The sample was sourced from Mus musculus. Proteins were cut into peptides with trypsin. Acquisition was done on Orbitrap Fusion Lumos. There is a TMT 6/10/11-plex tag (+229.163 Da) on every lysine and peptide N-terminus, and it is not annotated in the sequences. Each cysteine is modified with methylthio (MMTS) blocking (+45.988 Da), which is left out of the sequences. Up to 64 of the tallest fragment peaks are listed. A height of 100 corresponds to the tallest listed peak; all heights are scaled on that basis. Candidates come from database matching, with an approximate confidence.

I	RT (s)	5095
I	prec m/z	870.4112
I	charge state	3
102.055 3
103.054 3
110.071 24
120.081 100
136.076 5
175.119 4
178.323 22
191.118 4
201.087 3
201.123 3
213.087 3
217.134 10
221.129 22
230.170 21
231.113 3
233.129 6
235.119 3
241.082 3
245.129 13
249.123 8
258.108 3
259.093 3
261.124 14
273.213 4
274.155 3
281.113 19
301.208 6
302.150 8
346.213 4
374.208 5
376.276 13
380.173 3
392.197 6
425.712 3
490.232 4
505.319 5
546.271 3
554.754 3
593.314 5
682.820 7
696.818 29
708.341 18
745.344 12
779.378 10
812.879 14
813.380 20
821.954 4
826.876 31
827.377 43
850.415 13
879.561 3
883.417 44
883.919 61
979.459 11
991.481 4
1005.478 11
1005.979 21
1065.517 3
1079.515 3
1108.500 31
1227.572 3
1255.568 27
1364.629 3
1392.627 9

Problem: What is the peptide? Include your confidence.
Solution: AYEDAAEEFHPYIPFFATFD
Certainty: 99%

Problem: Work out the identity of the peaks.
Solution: 120.08 (Imm-F) | 883.92 (b13(2+) iso1) | 883.42 (b13(2+)) | 827.38 (b12(2+) iso1) | 826.88 (b12(2+)) | 1108.50 (b8) | 696.82 (b10(2+)) | 1255.57 (b9) | 110.07 (Imm-H) | 221.13 (internal-TF-CO) | 1005.98 (b15(2+) iso1) | 230.17 (whole tag) | 281.11 (y2) | 708.34 (b4) | 261.12 (internal-PY) | 850.42 (b6) | 245.13 (internal-PF) | 745.34 (b11(2+)) | 979.46 (b7) | 1005.48 (b15(2+)) | 779.38 (b5) | 217.13 (internal-PF-CO) | 1392.63 (b10) | 249.12 (internal-TF) | 233.13 (internal-PY-CO) | 301.21 (b1) | 392.20 (internal-PFF) | 374.21 (internal-PYI) | 136.08 (Imm-Y) | 593.31 (b3) | 273.21 (a1) | 1227.57 (a9) | 102.06 (Imm-E) | 259.09 (internal-EE) | 235.12 (internal-HP) | 231.11 (internal-TF-H2O) | 1364.63 (a10) | 258.11 (internal-DAA) | 201.09 (internal-AE) | 241.08 (internal-EE-H2O)

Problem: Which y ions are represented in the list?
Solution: y2.